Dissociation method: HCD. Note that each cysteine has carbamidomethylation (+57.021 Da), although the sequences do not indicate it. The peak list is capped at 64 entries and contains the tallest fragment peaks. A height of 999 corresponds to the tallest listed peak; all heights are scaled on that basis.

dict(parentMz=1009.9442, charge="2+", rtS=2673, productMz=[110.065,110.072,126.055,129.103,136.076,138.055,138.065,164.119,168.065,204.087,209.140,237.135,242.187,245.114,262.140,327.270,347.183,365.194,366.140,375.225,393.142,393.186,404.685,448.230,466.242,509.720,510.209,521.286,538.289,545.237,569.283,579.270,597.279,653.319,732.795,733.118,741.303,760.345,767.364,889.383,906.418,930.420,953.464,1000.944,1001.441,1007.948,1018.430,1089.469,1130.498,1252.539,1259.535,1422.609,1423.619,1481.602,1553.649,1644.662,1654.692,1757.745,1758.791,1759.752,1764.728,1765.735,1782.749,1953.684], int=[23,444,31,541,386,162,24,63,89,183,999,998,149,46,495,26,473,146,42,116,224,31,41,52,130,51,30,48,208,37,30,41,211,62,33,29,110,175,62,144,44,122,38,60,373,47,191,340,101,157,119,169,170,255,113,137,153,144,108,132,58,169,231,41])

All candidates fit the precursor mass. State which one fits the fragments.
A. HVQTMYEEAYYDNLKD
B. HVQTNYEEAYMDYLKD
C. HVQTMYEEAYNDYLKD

C, namely HVQTMYEEAYNDYLKD. The b and y ions that match come to 24 for A, 15 for B and 27 for C.

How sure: very strong
Fragment ions: 110.07 immonium H; 136.08 immonium Y; 209.14 a2; 237.14 b2; 242.19 internal LK; 245.11 y2-17; 262.14 y2; 347.18 b3-18; 365.19 b3; 375.23 y3; 393.14 internal YND; 448.23 b4-18; 466.24 b4; 509.72 b8^2+; 538.29 y4; 545.24 b9^2+; 569.28 a5; 579.27 b5-18; 597.28 b5; 653.32 y5; 732.80 b12-17^2+; 741.30 b12^2+; 760.35 b6; 767.36 y6; 889.38 b7; 930.42 y7; 1000.94 p-18^2+; 1018.43 b8; 1089.47 b9; 1130.50 y9; 1252.54 b10; 1259.54 y10; 1422.61 y11; 1423.62 y11 13C; 1481.60 b12; 1553.65 y12; 1644.66 b13; 1654.69 y13; 1757.75 b14; 1764.73 y14-18; 1765.74 y14-17; 1782.75 y14